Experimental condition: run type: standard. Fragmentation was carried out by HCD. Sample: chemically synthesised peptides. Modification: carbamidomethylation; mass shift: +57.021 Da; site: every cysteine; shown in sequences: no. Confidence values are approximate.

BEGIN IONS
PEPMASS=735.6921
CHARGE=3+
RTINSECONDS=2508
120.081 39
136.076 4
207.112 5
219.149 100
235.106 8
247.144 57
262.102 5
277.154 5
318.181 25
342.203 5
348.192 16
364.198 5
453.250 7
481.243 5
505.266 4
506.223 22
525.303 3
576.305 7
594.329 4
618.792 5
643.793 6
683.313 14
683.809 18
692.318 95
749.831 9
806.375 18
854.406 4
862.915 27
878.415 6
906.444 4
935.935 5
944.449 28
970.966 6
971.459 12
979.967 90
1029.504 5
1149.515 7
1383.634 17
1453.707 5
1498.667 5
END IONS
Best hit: FVAYLIDPHTQREEPFNE
Confidence: 99%
Mass error: +0.3 ppm
Intensity explained: 95%
Cleavages seen: 11 of 17
Interpreted peaks:
- 120.08: imm(F)
- 136.08: imm(Y)
- 207.11: int. AY-CO
- 219.15: a2
- 235.11: int. AY
- 247.14: b2
- 262.10: y2
- 277.15: int. YL
- 318.18: b3
- 342.20: int. LID
- 348.19: int. AYL
- 453.25: a4
- 481.24: b4
- 505.27: int. YLID
- 506.22: y4
- 594.33: b5
- 643.79: y10++
- 683.31: y11-H2O++
- 683.81: y11-NH3++
- 692.32: y11++
- 749.83: y12++
- 806.38: y13++
- 854.41: y14-NH3++
- 862.92: y14++
- 935.94: y15-NH3++
- 944.45: y15++
- 970.97: y16-H2O++
- 971.46: y16-NH3++
- 979.97: y16++
- 1029.50: b17++
- 1149.52: y9
- 1383.63: y11
- 1498.67: y12